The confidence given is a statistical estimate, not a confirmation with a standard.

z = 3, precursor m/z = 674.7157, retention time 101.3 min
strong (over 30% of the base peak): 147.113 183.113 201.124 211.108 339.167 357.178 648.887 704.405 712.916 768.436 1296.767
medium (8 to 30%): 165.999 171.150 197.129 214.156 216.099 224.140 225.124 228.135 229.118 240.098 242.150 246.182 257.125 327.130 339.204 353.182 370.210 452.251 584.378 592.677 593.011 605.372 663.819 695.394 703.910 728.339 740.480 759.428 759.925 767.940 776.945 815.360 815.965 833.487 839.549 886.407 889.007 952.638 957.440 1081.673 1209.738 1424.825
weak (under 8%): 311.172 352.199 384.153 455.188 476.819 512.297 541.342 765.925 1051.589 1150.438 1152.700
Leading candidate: EVQLQQSGAELVRPGALVK
Match confidence: 99%
Could also be: n/a
Theoretical neutral mass: 2021.1269 Da
Precursor mass error: -0.8 ppm
Matched intensity: 71%
Bonds covered: 13 of 18
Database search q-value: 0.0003
Observed mass: 2021.125 Da
Termini: one end was not made by the enzyme
Residues whose order the peaks leave open: E1-V2, G8-A9, P14-L17
Labelled peaks:
147.113,y(1)
201.124,a(2)
211.108,b(2)-H2O
214.156,QL-CO internal
216.099,QS internal
228.135,VQ internal
229.118,b(2)
242.150,QL internal
246.182,y(2)
257.125,QQ internal
339.167,b(3)-H2O
339.204,PGAL internal
357.178,b(3)
370.210,QLQ internal
452.251,b(4)-H2O
476.819,y(9)(2+)
541.342,y(10)(2+)
584.378,y(6)
605.372,y(12)(2+)
648.887,y(13)(2+)
703.910,y(14)-H2O(2+)
704.405,y(14)-NH3(2+)
712.916,y(14)(2+)
740.480,y(7)
767.940,y(15)-H2O(2+)
768.436,y(15)-NH3(2+)
776.945,y(15)(2+)
833.487,y(16)(2+)
839.549,y(8)
889.007,y(17)-NH3(2+)
952.638,y(9)
1081.673,y(10)
1209.738,y(12)
1296.767,y(13)
1424.825,y(14)

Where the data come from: The peptides come from proteins digested with trypsin. Instrument: Q Exactive HF (fragmentation by HCD).